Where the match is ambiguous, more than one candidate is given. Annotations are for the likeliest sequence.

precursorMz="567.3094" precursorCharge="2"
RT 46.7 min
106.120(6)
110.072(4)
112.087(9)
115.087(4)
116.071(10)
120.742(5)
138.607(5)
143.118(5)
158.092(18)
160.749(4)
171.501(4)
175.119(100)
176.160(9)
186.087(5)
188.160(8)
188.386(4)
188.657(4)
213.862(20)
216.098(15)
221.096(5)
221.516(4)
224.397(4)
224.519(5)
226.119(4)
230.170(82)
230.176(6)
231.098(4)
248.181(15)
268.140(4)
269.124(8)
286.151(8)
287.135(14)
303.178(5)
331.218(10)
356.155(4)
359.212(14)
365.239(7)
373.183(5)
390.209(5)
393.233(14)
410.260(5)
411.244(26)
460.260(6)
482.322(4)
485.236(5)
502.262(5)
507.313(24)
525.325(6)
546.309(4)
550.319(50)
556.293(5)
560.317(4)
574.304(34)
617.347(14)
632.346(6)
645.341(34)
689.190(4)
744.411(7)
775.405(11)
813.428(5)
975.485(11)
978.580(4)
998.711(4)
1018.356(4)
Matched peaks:
112.087 → immonium R-NH3
158.092 → y1-NH3
175.119 → y1
230.170 → cleaved tag
269.124 → int(TNA-H2O)
286.151 → y2-NH3
287.135 → int(TNA)
303.178 → y2
331.218 → a1
359.212 → b1
373.183 → y3-NH3
390.209 → y3
460.260 → b2
546.309 → a3
556.293 → b3-H2O
560.317 → y5
574.304 → b3
617.347 → a4
645.341 → b4
744.411 → b5
775.405 → y7
813.428 → b6-H2O
Interpretation: [TMT6plex]-ETNAVSQR (0.99)
Molecular formula: C43[13C]4H81N14[15N]O17 | Calculated monoisotopic mass: 1132.6039 Da | Share of listed intensity explained: 54% | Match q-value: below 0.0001 | Source protein: Zinc finger protein indra (indra, Q8IRH5) | Position in protein: 316-323 | Protein's organism: Drosophila melanogaster

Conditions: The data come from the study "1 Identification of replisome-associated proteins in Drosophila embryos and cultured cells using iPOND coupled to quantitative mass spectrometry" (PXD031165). Species sampled: Drosophila melanogaster. Conditions of this sample: material: whole embryos; time: 3-5 h after egg laying (post-MZT); extract: iPOND streptavidin pull-down of EdU-labelled nascent chromatin; multiplexed conditions: EdU pulse and thymidine chase replicates. The sample was digested using trypsin. Fragmentation by HCD.